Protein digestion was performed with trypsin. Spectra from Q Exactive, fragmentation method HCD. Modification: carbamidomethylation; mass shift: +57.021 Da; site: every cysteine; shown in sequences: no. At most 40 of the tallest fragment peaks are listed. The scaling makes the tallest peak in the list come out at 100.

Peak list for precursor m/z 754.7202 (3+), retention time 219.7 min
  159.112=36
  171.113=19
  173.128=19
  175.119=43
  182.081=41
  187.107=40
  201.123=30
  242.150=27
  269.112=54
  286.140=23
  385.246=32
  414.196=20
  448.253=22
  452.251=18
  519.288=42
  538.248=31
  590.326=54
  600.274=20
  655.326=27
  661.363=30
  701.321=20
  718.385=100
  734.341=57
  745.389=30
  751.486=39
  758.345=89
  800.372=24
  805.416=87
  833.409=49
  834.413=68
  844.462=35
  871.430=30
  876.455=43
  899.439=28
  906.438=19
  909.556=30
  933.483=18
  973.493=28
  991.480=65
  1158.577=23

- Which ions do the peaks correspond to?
  y1: 175.119
y4: 448.253
y5: 519.288
y6: 590.326
y7: 661.363
y8: 718.385
y9: 805.416
y10: 876.455
y11: 991.480
b2: 242.150
b6: 745.389
b7: 844.462
b8: 973.493
b10: 1158.577
internal SV-CO: 159.112
internal GL: 171.113
internal SV: 187.107
internal GLD: 286.140
internal VEQG: 414.196

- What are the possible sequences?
  QLLQDFVEQGLDASGAAASSVR
How sure: 99%

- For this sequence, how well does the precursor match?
  The error is +4.4 ppm, given a calculated m/z of 754.7169.

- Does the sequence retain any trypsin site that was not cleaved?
  None were missed.